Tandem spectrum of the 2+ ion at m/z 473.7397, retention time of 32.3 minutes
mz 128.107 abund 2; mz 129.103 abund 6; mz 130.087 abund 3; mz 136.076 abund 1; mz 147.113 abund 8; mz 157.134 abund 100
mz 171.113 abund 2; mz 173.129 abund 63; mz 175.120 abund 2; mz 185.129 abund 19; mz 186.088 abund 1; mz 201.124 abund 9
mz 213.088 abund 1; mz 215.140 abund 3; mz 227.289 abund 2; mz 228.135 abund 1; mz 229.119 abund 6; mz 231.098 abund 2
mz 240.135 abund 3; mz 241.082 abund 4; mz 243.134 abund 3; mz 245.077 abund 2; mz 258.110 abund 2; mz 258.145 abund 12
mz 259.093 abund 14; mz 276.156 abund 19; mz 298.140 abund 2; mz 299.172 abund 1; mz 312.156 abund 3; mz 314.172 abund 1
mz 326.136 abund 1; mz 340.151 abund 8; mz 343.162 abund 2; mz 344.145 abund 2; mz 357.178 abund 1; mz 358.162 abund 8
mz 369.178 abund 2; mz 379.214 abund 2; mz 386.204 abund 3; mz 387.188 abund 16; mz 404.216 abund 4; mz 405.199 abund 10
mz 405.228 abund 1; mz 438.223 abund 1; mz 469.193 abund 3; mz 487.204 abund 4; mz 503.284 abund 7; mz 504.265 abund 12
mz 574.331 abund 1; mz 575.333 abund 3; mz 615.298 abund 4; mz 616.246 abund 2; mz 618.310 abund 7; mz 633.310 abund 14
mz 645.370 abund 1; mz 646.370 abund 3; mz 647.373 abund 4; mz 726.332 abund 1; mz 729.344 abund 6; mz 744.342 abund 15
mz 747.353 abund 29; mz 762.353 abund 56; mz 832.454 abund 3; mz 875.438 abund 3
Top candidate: AIEEVEEK [0.99]
Explained intensity: 67%
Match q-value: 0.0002
Observed mass: 945.465 Da
Peaks accounted for:
147.113: y1+
276.156: y2+
405.199: y3+
504.265: y4+
633.310: y5+
762.353: y6+
875.438: y7+
438.223: y7++
185.129: b2+
314.172: b3+
129.103: y1-H2O+
130.087: y1-NH3+
258.145: y2-H2O+
387.188: y3-H2O+
615.298: y5-H2O+
744.342: y6-H2O+
157.134: a2+
201.124: internal EV-CO
215.140: internal IE-CO
229.119: internal EV
231.098: internal EE-CO
241.082: internal EE-H2O
243.134: internal IE
259.093: internal EE
340.151: internal EEV-H2O
358.162: internal EEV
487.204: internal EEVE

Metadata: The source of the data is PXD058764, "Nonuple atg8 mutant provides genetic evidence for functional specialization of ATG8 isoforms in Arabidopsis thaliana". The sample under study is from Arabidopsis thaliana. Sample conditions: strain: Col-0; material: seedlings, 7-day-old; extract: streptavidin pull-down of biotinylated proteins, on-bead trypsin digest. Protease used: trypsin. Spectra were recorded on Orbitrap Exploris 480 using HCD fragmentation.